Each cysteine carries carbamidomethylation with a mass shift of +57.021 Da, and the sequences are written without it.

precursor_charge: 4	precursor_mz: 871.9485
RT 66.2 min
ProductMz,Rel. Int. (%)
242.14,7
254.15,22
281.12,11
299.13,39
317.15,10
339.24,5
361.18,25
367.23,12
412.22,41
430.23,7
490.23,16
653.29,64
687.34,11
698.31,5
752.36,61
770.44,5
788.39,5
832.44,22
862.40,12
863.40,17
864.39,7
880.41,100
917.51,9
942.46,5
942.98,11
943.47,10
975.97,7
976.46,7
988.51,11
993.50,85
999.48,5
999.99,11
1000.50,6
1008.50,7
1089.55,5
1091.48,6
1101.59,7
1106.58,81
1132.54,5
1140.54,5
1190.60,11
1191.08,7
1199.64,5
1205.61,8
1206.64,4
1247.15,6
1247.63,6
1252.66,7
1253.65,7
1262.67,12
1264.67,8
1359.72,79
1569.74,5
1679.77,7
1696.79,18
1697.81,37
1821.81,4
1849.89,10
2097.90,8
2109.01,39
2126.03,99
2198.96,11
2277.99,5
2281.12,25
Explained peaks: y3 +GER 361.18, y4 +E 490.23, y5 +Y 653.29, y6 +V 752.36, y7 +Q 880.41, y8 +I 993.50, y9 +L 1106.58, y11 +GV 1262.67, y12 +P 1359.72, y17^2+ 975.97, b3 +NTT 317.15, b4 +I 430.23, b11 1199.64, b17^2+ 942.46, b18^2+ +N 999.48, b19 +Q 2126.03, b21^2+ +PG 1140.54, y7-H2O 862.40, y7-NH3 863.40, y8-NH3 976.46, y9-NH3 1089.55, b3-H2O 299.13, b4-H2O 412.22, b15-H2O^2+ 832.44, b19-NH3 2109.01, int. PGV 254.15, int. PGVL 367.23, b18^2+ 13C 999.99
Interpretation: NTTIPTKKSEVFSTFSDNQPGVLIQVYEGER (99%)
Elemental formula: C154H242N40O52
Bond coverage: 16 of 30
From protein: Heat shock protein 70 (SMACR_08900, A0A8S8ZGZ7)
Neutral mass: 3483.765 Da
Order not fixed by the main ion series: N1-T3, P5-V11, F12-T14, F15-D17, G29-R31

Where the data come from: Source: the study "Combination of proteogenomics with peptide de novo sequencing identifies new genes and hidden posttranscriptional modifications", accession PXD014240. Species sampled: Sordaria macrospora. Sample details: strain: R19027 (wild type); genotype: wild type; genome: PRJNA391581; material: mycelium; time: 7 days; medium: BMM liquid medium; method: trypsin digestion, pH 8. Digest: trypsin.